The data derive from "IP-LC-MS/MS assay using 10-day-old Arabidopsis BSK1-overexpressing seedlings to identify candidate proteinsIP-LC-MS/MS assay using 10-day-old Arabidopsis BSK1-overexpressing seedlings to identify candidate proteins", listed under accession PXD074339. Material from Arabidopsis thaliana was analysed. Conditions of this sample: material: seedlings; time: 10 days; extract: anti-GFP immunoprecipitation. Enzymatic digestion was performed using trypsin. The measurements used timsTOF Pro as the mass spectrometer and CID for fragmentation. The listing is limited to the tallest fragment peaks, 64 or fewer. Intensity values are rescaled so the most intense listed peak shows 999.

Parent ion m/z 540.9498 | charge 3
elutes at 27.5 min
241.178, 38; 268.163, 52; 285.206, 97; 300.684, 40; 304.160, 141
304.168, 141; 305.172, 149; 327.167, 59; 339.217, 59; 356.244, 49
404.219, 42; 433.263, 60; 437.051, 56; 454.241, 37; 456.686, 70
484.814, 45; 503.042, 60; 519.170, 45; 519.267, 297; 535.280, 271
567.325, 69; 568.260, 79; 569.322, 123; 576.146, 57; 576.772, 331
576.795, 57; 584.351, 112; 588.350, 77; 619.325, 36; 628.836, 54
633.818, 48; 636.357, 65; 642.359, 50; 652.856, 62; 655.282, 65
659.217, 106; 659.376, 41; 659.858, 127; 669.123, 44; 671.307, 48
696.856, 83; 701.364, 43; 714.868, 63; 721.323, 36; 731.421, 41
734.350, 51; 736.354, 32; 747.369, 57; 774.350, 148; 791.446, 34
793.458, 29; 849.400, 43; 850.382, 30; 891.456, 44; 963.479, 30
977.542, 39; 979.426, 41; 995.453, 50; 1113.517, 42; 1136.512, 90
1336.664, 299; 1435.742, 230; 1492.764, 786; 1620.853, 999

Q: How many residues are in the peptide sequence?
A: It has 14 residues.

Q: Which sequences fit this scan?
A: KGVAIN[Deamidated]FVTRDDER (high, 99%)

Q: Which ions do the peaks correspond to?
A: y(2) = 304.168, y(8)²⁺ = 519.267, p-NH3³⁺ = 535.280, b(6)-NH3 = 567.325, y(9)-NH3²⁺ = 568.260, y(9)²⁺ = 576.772, b(6) = 584.351, b(13)-H2O²⁺ = 714.868, b(7) = 731.421, y(6)-NH3 = 774.350, y(11) = 1336.664, y(12) = 1435.742, y(13) = 1492.764, p = 1620.853

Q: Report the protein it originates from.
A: Eukaryotic initiation factor 4A-1 (EIF4A1, P41376), residues 375 to 388 (other genes whose proteins hold it: 2).

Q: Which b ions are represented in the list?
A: b6 and b7.